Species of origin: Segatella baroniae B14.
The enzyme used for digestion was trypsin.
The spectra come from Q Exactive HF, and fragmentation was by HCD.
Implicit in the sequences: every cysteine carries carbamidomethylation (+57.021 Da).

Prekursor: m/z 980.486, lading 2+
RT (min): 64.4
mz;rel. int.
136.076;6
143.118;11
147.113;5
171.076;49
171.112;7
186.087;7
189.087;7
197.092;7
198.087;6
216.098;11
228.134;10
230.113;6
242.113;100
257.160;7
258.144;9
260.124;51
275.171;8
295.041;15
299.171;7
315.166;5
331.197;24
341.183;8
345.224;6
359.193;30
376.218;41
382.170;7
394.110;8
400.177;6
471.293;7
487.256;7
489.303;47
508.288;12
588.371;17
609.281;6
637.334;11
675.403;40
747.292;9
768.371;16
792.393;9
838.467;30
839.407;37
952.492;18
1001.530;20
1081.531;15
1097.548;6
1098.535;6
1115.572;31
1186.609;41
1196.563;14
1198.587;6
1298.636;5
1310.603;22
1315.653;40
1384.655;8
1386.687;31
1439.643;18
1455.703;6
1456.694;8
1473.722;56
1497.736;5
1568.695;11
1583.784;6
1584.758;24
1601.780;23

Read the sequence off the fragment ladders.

Precursor m/z = 980.486, charge = 2+, neutral mass = 1958.957 Da.

y ladder (C-terminus first), start = water + proton (19.018):
y1 147.113: +128.095 = K
y2 275.171: +128.058 = Q
y3 376.218: +101.047 = T
y4 489.303: +113.085 = L/I
y5 588.371: +99.068 = V
y6 675.403: +87.032 = S
y7 838.467: +163.064 = Y
y8 1001.530: +163.063 = Y
y9 1115.572: +114.042 = N
y10 1186.609: +71.037 = A
y11 1315.653: +129.044 = E
y12 1386.687: +71.034 = A
y13 1473.722: +87.035 = S
y14 1601.780: +128.058 = Q
Step from the final y ion to the whole peptide (MH+): 358.18 = an open gap

b ions: N-terminus first, starting mass one proton (1.007):
b2 189.087: +188.080 = maybe G + M, or S + T; order not shown
b3 260.124: +71.037 = A
b4 359.193: +99.069 = V
b ion 1584.758: +1225.565 = an open gap
From the final b ion to the whole peptide (MH+ minus water): 357.20 = an open gap

Combined: <gap 188.080>AVQSAEANYYSVLTQK. These steps give only the mass of each gap. L is written for L/I.

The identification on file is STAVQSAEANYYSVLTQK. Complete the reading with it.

Gap 188.080 -> ST (188.080)
Its calculated mass is 1958.959 Da, and the precursor gives 1958.957.

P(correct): 0.99
Fragment matches:
136.076  Y immonium
143.118  int. AV-CO
147.113  y1
171.076  b2-H2O
171.112  int. AV
186.087  int. AN
189.087  b2
198.087  int. QS-H2O
216.098  int. QS
228.134  int. VQ
230.113  int. TQ
242.113  b3-H2O
257.160  y2-H2O
258.144  y2-NH3
260.124  b3
275.171  y2
299.171  int. AVQ
315.166  int. VQS
331.197  a4
341.183  b4-H2O
359.193  b4
376.218  y3
471.293  y4-H2O
489.303  y4
588.371  y5
675.403  y6
792.393  y14-H2O^2
838.467  y7
1001.530  y8
1115.572  y9
1186.609  y10
1298.636  y11-NH3
1315.653  y11
1386.687  y12
1455.703  y13-H2O
1456.694  y13-NH3
1473.722  y13
1584.758  b15
1601.780  y14